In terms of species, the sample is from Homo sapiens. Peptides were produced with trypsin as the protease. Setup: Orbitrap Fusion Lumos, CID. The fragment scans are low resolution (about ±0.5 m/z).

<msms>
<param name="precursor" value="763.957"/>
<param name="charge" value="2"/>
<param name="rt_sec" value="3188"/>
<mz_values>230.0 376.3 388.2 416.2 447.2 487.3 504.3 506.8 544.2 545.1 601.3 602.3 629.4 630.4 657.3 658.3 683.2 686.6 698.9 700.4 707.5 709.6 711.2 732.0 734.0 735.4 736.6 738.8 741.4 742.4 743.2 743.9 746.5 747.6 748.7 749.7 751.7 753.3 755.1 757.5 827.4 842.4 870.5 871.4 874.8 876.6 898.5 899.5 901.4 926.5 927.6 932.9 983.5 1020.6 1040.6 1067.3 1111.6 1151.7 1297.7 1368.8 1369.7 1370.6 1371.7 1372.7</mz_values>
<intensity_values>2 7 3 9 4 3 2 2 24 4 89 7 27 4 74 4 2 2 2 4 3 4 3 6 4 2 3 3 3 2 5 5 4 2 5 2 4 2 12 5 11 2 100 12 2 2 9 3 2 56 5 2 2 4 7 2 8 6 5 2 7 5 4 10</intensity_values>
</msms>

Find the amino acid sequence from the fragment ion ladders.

With m/z 763.957 and charge 2+, the precursor has a neutral mass of 1525.899 Da.

For the y series, read from the C-terminus and start from water plus a proton (19.018):
y1 376.3: +357.3 = K(+229.16)
y2 447.2: +70.9 = A
y3 504.3: +57.1 = G
y4 601.3: +97.0 = P
y5 700.4: +99.1 = V
y6 757.5: +57.1 = G
y7 870.5: +113.0 = possibly L/I
y9 1040.6: +170.1 = possibly A + V, or G + L/I
y10 1111.6: +71.0 = A
From the end of the y ladder to the whole peptide (MH+): 415.3 = possibly W, or A + D, or E + G, or S + V, after taking off the terminal +229.16

We read the b series from the N-terminus, starting from a proton (1.007):
b(n) 416.2: +415.2 = possibly W, or A + D, or E + G, or S + V, after taking off the terminal +229.16
b(n) 544.2: +128.0 = possibly Q, or A + G
b(n) 657.3: +113.1 = L/I
b(n) 827.4: +170.1 = possibly A + V, or G + L/I
b(n) 926.5: +99.1 = V
b(n) 1151.7: +225.2 = possibly P + Q
Spacing between the final b ion and MH+ minus water: 357.2 = K(+229.16)

b 544.2 plus y 1040.6 differs from the neutral mass plus two protons by 56.9 = G

These steps get as far as [415.2]AGL[113.0]GVPGAK(+229.16), leaving the gaps open. L is written for L/I.

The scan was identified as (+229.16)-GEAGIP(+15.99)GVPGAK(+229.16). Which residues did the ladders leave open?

- (+229.16)-GE: calculated 415.227, observed 415.2
- P(+15.99): calculated 113.048, observed 113.0
Calculated mass 1525.887 Da; observed 1525.899 Da.

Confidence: high, 90%
Marked peaks: 376.3 y1; 447.2 y2; 504.3 y3; 601.3 y4; 700.4 y5; 757.5 y6; 870.5 y7; 1040.6 y9; 1111.6 y10; 416.2 b2; 544.2 b4; 657.3 b5; 827.4 b7; 926.5 b8; 1151.7 b11; 388.2 a2; 629.4 a5; 898.5 a8; 755.1 precursor-H2O++; 545.1 b4 isotope; 602.3 y4 isotope; 658.3 b5 isotope; 871.4 y7 isotope; 927.6 b8 isotope